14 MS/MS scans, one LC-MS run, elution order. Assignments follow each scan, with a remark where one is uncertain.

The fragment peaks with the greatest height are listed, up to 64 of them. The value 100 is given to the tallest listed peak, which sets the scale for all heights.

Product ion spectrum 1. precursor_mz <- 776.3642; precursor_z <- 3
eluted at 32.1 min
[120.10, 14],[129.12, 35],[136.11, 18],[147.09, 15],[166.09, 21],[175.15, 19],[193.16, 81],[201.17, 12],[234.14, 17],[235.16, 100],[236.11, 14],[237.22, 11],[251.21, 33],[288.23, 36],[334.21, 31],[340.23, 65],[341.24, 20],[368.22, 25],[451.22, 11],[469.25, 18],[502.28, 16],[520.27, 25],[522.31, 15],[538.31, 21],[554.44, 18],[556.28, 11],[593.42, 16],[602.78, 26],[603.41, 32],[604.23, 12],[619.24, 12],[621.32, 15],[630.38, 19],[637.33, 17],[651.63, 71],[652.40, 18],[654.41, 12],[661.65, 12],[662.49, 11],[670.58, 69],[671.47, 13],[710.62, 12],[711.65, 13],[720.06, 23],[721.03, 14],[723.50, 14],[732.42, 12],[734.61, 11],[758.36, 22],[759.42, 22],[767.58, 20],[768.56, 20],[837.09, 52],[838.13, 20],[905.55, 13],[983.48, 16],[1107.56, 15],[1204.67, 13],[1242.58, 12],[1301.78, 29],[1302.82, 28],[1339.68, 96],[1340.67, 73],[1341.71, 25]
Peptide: (cam)-YFTSVPHVPGSDESHQQAQR
How sure: likely, 75%
Runners-up: anything else, long shot, 25%
Peak labels:
120.10 imm. F
136.11 imm. Y
175.15 y1
193.16 a1
235.16 b3 2+
340.23 a2
368.22 b2
451.22 b3-H2O
469.25 b3
502.28 y4
538.31 b4-H2O
556.28 b4
593.42 y10 2+
630.38 y5
637.33 b5-H2O
670.58 y12 2+
720.06 y13 2+
767.58 y6
837.09 y15 2+
983.48 y8
1242.58 y11
1339.68 y12
1340.67 y12 iso1

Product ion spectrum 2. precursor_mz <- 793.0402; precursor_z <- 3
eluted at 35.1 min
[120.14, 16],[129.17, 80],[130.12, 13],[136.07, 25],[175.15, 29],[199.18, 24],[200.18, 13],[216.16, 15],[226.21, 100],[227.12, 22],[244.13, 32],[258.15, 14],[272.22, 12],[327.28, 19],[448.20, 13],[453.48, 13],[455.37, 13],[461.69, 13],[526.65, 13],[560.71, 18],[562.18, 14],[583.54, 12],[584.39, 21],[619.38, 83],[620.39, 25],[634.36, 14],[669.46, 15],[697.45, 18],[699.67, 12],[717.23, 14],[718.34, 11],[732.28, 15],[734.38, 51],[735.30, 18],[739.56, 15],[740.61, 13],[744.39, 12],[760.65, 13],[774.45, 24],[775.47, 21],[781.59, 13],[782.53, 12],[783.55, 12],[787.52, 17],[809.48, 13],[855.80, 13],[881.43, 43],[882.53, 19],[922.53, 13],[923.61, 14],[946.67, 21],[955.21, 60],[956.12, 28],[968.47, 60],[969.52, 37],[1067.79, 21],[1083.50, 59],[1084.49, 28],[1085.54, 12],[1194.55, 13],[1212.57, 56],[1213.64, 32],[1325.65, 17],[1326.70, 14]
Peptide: ENPKPTKQQ(deam)IEDSFDGNIC(cam)R
How sure: toss-up, 55%
Runners-up: ENPKPTKQ(deam)QIEDSFDGNIC(cam)R, toss-up, 40%
Positional isomers that this scan does not fully resolve.
Protein match: FAD-binding PCMH-type domain-containing protein (A0A913X1S1)
Protein positions: 159-178
Species: Exaiptasia diaphana
Peak labels (top candidate):
120.14 imm. F
175.15 y1
216.16 a2
226.21 b2-H2O or b4-H2O 2+
244.13 b2
448.20 y3
562.18 y4
583.54 b10 2+
619.38 y5
620.39 y5 iso1
734.38 y6
735.30 y6 iso1
855.80 y14 2+
881.43 y7
882.53 y7 iso1
923.61 b8
955.21 y16 2+
968.47 y8
969.52 y8 iso1
1067.79 y18 2+
1083.50 y9
1084.49 y9 iso1
1194.55 y10-H2O
1212.57 y10
1213.64 y10 iso1
1325.65 y11
1326.70 y11 iso1

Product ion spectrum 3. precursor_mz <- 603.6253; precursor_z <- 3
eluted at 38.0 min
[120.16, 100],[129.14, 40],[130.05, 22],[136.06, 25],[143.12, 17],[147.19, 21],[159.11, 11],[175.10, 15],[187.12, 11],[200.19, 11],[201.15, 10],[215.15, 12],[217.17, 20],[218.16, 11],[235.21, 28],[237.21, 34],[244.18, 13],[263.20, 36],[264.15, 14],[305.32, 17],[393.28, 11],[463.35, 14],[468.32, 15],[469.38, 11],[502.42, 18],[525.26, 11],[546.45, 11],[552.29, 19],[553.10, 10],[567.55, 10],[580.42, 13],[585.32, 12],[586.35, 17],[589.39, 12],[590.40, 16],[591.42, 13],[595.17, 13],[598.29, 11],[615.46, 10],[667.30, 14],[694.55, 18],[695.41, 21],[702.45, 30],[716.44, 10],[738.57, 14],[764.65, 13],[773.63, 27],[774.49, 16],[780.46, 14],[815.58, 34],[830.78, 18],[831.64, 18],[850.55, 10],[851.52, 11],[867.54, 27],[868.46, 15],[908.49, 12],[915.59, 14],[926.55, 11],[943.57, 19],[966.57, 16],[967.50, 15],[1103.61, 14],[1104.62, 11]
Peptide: FDASGNLHVGDQVYSAK as its M+1 isotope
How sure: near certain, 99%
Runners-up: none found
Modified residues: none
Elemental formula: C79H118N22O27
Protein match: Glutathione-disulfide reductase (A0A913X0Z9)
Protein positions: 18-34
Species: Exaiptasia diaphana
Peak labels:
120.16 imm. F
129.14 y1-H2O
136.06 imm. Y
147.19 y1
200.19 y2-H2O
235.21 a2
263.20 b2
305.32 y3
393.28 a4
468.32 y4
552.29 y10 2+
694.55 y13 2+
695.41 y6
773.63 y15 2+
867.54 y8
868.46 y8 iso1
966.57 y9
1103.61 y10
1104.62 y10 iso1

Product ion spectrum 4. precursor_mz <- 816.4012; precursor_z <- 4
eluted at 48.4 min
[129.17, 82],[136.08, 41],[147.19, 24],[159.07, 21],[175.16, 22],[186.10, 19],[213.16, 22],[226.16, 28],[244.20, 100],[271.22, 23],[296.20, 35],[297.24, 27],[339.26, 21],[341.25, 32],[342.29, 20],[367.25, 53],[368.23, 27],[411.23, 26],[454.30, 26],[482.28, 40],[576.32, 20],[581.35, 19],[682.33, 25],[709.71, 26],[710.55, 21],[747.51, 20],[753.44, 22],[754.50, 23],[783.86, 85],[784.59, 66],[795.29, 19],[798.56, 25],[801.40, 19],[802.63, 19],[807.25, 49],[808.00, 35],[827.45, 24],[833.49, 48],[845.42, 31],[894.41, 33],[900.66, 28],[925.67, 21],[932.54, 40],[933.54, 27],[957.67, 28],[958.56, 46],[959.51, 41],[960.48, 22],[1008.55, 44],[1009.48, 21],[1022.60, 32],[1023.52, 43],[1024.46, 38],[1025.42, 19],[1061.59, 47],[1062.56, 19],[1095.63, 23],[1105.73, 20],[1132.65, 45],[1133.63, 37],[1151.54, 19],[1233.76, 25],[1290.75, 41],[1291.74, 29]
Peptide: DGTHAVTYYPDKPGTYTVTVHFNDQPIPK as its M+1 isotope
How sure: near certain, 99%
Runners-up: none found
Modified residues: none
Elemental formula: C149H217N37O46
Peak labels:
129.17 y1-H2O
136.08 imm. Y
147.19 y1
226.16 y2-H2O
244.20 y2
339.26 y3-H2O
411.23 b4
454.30 y4 or a5
482.28 b5
581.35 b6
682.33 b7
827.45 b8-H2O
845.42 b8
894.41 b24 3+ or y23 3+
925.67 b17-H2O 2+
957.67 y17 2+
958.56 y8
1008.55 b9
1009.48 b9 iso1
1095.63 y9
1290.75 y22 2+

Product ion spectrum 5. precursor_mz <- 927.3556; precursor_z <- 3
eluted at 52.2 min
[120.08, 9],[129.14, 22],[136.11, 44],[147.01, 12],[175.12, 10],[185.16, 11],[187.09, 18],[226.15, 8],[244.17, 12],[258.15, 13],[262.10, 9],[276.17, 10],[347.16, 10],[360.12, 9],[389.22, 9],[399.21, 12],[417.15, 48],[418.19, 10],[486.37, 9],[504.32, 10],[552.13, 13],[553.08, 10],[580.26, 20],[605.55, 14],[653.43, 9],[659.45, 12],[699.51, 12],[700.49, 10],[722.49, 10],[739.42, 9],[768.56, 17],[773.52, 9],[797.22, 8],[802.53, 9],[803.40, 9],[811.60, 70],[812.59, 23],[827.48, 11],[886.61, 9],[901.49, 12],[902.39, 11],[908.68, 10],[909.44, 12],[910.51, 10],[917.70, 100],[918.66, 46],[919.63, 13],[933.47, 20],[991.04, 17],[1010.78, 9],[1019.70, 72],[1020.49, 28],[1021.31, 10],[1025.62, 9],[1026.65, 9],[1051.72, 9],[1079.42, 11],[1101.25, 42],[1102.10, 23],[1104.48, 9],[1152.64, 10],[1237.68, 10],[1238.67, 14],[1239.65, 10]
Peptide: C(pyrocam)SEGYYGFPDC(cam)RPC(cam)DC(cam)NPAGTTGR
How sure: likely, 70%
Runners-up: anything else, long shot, 30%
Peak labels:
120.08 imm. F
136.11 imm. Y
175.12 y1
360.12 b3
399.21 b4-H2O
417.15 b4
418.19 b4 iso1
580.26 b5
653.43 y12 2+
659.45 y7
773.52 y8
811.60 y14 2+
917.70 y16 2+
933.47 y9
991.04 y17 2+
1019.70 y18 2+
1101.25 y19 2+

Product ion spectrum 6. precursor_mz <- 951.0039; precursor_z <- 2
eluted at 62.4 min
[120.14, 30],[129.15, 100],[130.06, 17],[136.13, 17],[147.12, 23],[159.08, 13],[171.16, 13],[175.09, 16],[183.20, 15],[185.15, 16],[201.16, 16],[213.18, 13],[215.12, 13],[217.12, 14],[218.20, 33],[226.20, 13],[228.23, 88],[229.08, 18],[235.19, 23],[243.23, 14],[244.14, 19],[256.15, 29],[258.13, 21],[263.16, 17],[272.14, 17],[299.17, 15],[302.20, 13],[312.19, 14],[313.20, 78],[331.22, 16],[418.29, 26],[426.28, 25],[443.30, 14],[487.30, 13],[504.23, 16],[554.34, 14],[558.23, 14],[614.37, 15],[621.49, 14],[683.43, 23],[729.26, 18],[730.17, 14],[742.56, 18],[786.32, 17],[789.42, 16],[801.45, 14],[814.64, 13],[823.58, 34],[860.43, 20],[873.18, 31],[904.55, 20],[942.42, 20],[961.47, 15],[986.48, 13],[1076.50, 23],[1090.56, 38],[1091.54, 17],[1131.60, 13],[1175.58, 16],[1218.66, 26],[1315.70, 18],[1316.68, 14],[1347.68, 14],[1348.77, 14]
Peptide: (cam)-VVGLQEKWDELESLAK
How sure: very likely, 90%
Runners-up: none found
Modified residues: carbamidomethylation on the N-terminus
Elemental formula: C85H137N21O28
Protein match: Spectrin alpha chain (A0A913XIN2)
Protein positions: 1791-1806
Species: Exaiptasia diaphana
Peak labels:
129.15 a1
147.12 y1
159.08 imm. W
201.16 y2-NH3
218.20 y2
228.23 a2
256.15 b2
313.20 b3
331.22 y3
418.29 y4
426.28 b4
554.34 b5
621.49 b10 2+
683.43 b6
742.56 b12 2+
789.42 y7
823.58 y14 2+
873.18 y15 2+
904.55 y8
1090.56 y9
1091.54 y9 iso1
1218.66 y10
1347.68 y11
1348.77 y11 iso1

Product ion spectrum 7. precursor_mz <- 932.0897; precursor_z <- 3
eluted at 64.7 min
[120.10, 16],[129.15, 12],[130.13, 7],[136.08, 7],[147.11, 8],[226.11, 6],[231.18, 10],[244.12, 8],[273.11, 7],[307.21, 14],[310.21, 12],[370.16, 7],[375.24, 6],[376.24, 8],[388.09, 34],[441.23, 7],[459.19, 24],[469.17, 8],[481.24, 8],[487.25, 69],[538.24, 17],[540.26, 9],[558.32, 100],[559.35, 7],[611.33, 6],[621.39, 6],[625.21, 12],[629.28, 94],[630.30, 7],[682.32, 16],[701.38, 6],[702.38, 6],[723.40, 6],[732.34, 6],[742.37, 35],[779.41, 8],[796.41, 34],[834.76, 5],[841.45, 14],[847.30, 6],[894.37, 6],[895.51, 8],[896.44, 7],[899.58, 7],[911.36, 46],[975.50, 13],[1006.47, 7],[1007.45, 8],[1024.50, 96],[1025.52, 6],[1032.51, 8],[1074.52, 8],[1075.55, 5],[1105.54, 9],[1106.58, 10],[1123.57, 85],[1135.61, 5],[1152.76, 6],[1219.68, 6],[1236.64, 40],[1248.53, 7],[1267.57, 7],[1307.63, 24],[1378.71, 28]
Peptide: DKMDEINDAFSLFDQEGDGKLDYK as its M+1 isotope
How sure: near certain, 99%
Runners-up: none found
Modified residues: none
Elemental formula: C121H181N29O45S
Protein match: EF-hand domain-containing protein (A0A913X7K1)
Protein positions: 7-30
Species: Exaiptasia diaphana
Peak labels:
120.10 imm. F
129.15 y1-H2O
136.08 imm. Y
147.11 y1
226.11 b2-H2O
244.12 b2
310.21 y2
375.24 b3
481.24 b8 2+
538.24 y4
723.40 y6
732.34 b6
895.51 y8
1006.47 y9-H2O
1007.45 y9-NH3
1024.50 y9
1025.52 y9 iso1
1032.51 b9
1135.61 y10-NH3
1248.53 b11-H2O
1267.57 y11

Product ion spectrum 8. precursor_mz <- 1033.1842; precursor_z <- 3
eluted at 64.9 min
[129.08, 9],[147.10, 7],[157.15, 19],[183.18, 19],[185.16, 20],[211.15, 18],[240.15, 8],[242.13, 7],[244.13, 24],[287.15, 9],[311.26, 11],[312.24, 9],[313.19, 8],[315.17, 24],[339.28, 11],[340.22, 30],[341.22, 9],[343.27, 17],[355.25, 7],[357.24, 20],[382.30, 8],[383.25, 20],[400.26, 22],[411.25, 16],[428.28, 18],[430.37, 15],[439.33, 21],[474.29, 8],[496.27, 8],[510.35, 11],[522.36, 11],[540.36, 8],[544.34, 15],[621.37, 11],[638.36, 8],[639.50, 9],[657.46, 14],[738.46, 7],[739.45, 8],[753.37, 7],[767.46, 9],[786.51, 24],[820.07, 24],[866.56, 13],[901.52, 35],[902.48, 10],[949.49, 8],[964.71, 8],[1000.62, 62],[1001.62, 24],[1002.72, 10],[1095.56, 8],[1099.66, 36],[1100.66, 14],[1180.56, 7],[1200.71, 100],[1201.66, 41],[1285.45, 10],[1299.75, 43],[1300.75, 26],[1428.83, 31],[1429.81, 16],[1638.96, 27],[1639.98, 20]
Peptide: AIQQSPLANFVLC(cam)QVSQHQDC(cam)VVNNVK as its M+1 isotope
How sure: toss-up, 60%
Runners-up: anything else, toss-up, 40%
Peak labels:
129.08 y1-H2O
147.10 y1
157.15 a2 or b3 2+
185.16 b2
287.15 y5 2+
343.27 y3-NH3
474.29 y4
510.35 b5-H2O
738.46 b7
964.71 y16 2+
1180.56 y20 2+
1285.45 y22 2+

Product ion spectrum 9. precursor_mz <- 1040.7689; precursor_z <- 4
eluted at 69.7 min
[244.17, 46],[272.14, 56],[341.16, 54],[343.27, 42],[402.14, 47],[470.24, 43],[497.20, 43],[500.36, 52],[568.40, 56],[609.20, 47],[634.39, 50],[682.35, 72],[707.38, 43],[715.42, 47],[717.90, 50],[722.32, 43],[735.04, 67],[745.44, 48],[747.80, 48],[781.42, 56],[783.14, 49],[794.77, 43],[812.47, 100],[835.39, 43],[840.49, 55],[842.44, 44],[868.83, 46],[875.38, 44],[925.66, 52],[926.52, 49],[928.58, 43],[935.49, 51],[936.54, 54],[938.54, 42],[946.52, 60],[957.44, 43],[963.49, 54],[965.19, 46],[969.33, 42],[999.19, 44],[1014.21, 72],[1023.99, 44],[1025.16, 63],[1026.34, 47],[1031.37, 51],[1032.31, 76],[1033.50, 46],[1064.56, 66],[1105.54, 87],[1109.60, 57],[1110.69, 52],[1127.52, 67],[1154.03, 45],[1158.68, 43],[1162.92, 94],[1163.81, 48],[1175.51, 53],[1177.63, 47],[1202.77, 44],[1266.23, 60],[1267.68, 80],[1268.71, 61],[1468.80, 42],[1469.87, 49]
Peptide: DGVSC(cam)YNSPGVKDEITLDGNDLELVSNSAALIHQSTLVK as its M+1 isotope
How sure: very likely, 85%
Runners-up: anything else, long shot, 15%
Modified residues: carbamidomethylation on C5
Elemental formula: C177H288N48O65S
Protein match: Large ribosomal subunit protein uL6 (A0A913Y6I0)
Protein positions: 128-166
Species: Exaiptasia diaphana
Peak labels:
244.17 a3
272.14 b3
682.35 b6
812.47 y7
925.66 y8
1105.54 y21 2+
1109.60 y10
1162.92 y22 2+
1175.51 b22 2+
1267.68 y12
1268.71 y12 iso1
1468.80 y14

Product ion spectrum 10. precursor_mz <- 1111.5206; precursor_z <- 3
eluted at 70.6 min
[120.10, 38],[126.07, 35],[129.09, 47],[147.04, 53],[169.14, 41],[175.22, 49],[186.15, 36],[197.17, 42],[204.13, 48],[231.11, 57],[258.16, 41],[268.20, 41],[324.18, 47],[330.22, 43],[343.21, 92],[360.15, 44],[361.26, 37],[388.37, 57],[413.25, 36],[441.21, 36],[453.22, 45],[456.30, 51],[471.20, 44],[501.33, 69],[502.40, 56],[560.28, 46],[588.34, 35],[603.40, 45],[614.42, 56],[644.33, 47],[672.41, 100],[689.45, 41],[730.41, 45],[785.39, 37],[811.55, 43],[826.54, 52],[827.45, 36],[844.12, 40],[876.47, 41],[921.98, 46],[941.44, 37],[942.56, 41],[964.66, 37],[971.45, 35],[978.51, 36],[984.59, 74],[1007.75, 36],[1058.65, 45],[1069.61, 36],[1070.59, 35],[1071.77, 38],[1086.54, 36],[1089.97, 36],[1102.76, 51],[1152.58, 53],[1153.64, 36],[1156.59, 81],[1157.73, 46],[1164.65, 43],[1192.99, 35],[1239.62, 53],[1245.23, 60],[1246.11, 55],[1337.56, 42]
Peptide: TEEEAVAIANSTTSGLAGYFYSQDHSQIWR as its M+1 isotope
How sure: near certain, 98%
Runners-up: none found
Modified residues: none
Elemental formula: C146H215N39O51
Protein match: Succinate-semialdehyde dehydrogenase (A0A913YNU7)
Protein positions: 411-440
Species: Exaiptasia diaphana
Peak labels:
120.10 imm. F
175.22 y1
231.11 b2
343.21 y2-H2O
360.15 b3
361.26 y2
456.30 y3-H2O
560.28 b5
689.45 y5
730.41 b7
826.54 y6
941.44 y7
964.66 y16 2+
1058.65 y18 2+
1069.61 y8
1152.58 y20 2+
1156.59 y9
1157.73 y9 iso1
1245.23 y22 2+
1337.56 y24 2+

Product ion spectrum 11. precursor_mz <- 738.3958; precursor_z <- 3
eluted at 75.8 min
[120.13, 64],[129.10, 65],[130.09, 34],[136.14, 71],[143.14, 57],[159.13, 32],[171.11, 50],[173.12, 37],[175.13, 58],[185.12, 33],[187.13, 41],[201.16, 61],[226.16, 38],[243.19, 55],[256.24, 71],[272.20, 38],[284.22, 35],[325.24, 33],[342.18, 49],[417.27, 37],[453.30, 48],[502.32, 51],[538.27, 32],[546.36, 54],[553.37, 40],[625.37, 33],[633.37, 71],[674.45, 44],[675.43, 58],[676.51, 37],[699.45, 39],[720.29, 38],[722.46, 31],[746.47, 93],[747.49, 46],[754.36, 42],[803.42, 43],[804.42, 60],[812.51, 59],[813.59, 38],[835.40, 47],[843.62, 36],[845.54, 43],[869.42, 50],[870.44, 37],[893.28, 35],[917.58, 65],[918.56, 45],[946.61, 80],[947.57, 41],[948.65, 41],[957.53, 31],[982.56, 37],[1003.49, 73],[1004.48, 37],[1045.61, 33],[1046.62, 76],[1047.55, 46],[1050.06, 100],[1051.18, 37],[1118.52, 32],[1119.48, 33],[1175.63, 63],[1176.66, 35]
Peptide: DNKIDIIPDEITVLSELER as its M+1 isotope
How sure: near certain, 99%
Runners-up: none found
Modified residues: none
Elemental formula: C96H162N24O35
Protein match: Leucine-rich repeat-containing protein 40 (A0A913XE52)
Protein positions: 294-312
Species: Exaiptasia diaphana
Peak labels:
175.13 y1
417.27 y3
546.36 y4
633.37 y5
699.45 b6
746.47 y6
747.49 y6 iso1
812.51 b7
813.59 b7 iso1
845.54 y7
946.61 y8
947.57 y8 iso1

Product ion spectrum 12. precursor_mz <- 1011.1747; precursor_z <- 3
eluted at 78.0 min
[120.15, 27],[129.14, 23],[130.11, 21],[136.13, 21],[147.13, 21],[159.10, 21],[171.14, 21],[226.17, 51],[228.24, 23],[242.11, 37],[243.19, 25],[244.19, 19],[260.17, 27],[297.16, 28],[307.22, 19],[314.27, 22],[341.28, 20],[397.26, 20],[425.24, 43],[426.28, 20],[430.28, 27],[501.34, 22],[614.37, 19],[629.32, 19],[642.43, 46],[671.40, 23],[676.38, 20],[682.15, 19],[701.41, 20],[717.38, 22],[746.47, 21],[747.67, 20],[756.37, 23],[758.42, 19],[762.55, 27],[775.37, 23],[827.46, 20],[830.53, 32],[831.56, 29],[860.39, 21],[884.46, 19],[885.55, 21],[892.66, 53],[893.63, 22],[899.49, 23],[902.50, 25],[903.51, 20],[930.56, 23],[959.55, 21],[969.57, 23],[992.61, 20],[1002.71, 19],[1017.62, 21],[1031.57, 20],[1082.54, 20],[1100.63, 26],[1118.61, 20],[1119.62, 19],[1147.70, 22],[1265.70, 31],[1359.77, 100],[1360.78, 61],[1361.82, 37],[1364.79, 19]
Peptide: STAVQEAASALAM(ox)PQAQPDMSVESLAGLLK as its M+1 isotope
How sure: very likely, 90%
Runners-up: none found
Modified residues: oxidation on M13
Elemental formula: C128H216N34O46S2
Protein match: Uncharacterized protein (A0A913X7A5)
Protein positions: 79-108
Species: Exaiptasia diaphana
Peak labels:
129.14 y1-H2O
147.13 y1
171.14 b2-H2O
242.11 b3-H2O
260.17 b3 or y2
341.28 b4-H2O
430.28 y4
501.34 y5
614.37 y6
701.41 y7
758.42 b8
827.46 b9-H2O or b17-H2O 2+
830.53 y8
892.66 y17 2+
899.49 b10-NH3
992.61 y19-H2O 2+
1082.54 b12-H2O
1100.63 b12
1147.70 y11
1265.70 b25 2+
1359.77 y13
1360.78 y13 iso1

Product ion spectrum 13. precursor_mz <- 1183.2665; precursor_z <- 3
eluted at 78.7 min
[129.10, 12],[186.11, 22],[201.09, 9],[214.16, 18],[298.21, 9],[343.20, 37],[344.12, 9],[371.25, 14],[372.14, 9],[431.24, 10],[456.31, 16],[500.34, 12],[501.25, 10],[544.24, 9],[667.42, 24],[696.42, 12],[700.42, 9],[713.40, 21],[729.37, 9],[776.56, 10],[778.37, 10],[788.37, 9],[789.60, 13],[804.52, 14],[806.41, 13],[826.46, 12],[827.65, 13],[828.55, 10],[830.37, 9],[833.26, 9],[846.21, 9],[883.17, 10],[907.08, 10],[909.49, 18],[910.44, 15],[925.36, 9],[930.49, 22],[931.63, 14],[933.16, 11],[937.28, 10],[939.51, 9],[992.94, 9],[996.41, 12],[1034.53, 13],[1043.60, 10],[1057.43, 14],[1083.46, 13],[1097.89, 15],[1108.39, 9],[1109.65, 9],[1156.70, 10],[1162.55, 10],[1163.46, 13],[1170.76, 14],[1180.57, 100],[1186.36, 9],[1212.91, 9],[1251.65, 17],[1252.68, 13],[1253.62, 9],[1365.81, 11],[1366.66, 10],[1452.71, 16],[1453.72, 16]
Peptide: NVELQEIIDSLKGNTVEVLSNAPSSNQYELDK as its M+1 isotope
How sure: near certain, 98%
Runners-up: none found
Modified residues: none
Elemental formula: C152H248N40O57
Protein match: Uncharacterized protein (A0A913XQA7)
Protein positions: 1657-1688
Species: Exaiptasia diaphana
Peak labels:
129.10 y1-H2O
186.11 a2
214.16 b2
343.20 b3
456.31 b4
667.42 y5
713.40 b6
778.37 y6-NH3
826.46 b7
909.49 y7
933.16 b17-H2O 2+
939.51 b8
996.41 y8
1083.46 y9
1162.55 y10-H2O
1180.57 y10
1251.65 y11
1252.68 y11 iso1
1365.81 b12-NH3 or y12
1452.71 y13
1453.72 y13 iso1

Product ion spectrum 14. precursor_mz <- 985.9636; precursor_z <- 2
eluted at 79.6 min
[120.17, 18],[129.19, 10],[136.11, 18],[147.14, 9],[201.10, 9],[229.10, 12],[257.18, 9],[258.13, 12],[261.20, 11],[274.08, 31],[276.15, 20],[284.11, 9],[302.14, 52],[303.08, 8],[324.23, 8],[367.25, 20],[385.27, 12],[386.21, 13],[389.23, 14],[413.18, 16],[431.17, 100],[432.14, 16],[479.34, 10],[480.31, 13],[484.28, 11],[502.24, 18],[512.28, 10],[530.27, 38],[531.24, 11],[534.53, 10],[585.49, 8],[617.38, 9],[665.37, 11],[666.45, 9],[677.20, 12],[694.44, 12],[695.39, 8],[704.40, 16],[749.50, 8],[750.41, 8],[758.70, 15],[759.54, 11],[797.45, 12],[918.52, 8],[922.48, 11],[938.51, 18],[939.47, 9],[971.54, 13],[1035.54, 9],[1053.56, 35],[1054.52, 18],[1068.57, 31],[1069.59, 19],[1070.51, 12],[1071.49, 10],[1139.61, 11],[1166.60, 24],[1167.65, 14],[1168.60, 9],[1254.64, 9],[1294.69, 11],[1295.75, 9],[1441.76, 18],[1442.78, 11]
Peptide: (cam)-DEEVFQLDSFSDLIEK
How sure: likely, 65%
Runners-up: DE(cam)EVFQLDSFSDLIEK, long shot, 5%; anything else, long shot, 30%
Positional isomers that this scan does not fully resolve.
Peak labels (top candidate):
120.17 imm. F
129.19 y1-H2O
147.14 y1
258.13 y2-H2O
274.08 a2
276.15 y2
284.11 b2-H2O
302.14 b2
389.23 y3
413.18 b3-H2O
431.17 b3
432.14 b3 iso1
502.24 a4 or y4
512.28 b4-H2O
530.27 b4
531.24 b4 iso1
617.38 y5
677.20 b5
704.40 y6
918.52 b7
938.51 y8
939.47 y8 iso1
1035.54 y9-H2O
1053.56 y9
1054.52 y9 iso1
1166.60 y10
1167.65 y10 iso1
1294.69 y11
1295.75 y11 iso1
1441.76 y12
1442.78 y12 iso1

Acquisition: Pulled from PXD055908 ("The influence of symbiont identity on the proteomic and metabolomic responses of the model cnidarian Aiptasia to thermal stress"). Sample source (organism): Exaiptasia diaphana. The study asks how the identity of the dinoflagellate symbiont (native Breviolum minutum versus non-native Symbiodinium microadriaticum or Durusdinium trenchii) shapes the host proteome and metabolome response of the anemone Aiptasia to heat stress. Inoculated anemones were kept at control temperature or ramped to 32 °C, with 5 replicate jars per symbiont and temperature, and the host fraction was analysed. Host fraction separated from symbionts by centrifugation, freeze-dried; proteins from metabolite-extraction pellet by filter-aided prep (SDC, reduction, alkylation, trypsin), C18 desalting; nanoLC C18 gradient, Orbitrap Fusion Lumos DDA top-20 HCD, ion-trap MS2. Sample conditions: material: host tissue fraction (symbionts removed). The proteins underwent trypsin digestion. Instrument: Orbitrap Fusion Lumos, HCD. Fragment m/z values are accurate only to about 0.5.